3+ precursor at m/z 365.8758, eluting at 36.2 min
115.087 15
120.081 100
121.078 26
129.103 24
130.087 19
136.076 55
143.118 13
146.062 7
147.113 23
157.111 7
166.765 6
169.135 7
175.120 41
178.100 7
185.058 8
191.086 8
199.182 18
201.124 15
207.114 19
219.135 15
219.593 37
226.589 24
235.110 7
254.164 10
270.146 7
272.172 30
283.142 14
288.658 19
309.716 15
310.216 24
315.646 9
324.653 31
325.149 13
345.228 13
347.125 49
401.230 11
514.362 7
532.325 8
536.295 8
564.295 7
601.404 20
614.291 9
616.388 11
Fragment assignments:
y1 +R 175.120
y2 +P 272.172
y4 +FL 532.325
b2 +RP 254.164
b3 +F 401.230
b4 +Y 564.295
y1-H2O 157.111
F immonium 120.081
Y immonium 136.076
Best hit: RPFYFLPR 0.98
Mods: none; Chemical formula: C55H78N14O10; Monoisotopic mass: 1094.6025 Da; Precursor error: +2.8 ppm; Share of listed intensity explained: 33%; Cleavages seen: 5 of 7; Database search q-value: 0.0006; Neutral mass: 1094.606 Da; Order not shown by the fragments: R1-P2, F5-L6

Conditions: This sample is of Arabidopsis thaliana origin. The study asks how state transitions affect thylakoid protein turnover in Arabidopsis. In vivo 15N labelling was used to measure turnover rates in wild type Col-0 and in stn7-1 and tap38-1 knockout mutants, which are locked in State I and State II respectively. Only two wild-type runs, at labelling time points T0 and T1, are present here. Conditions of this sample: strain: Col-0; genotype: wild type; treatment: 15N metabolic labelling. The protease here was trypsin. Instrument used: Orbitrap Exploris 240. Fragmentation used: HCD.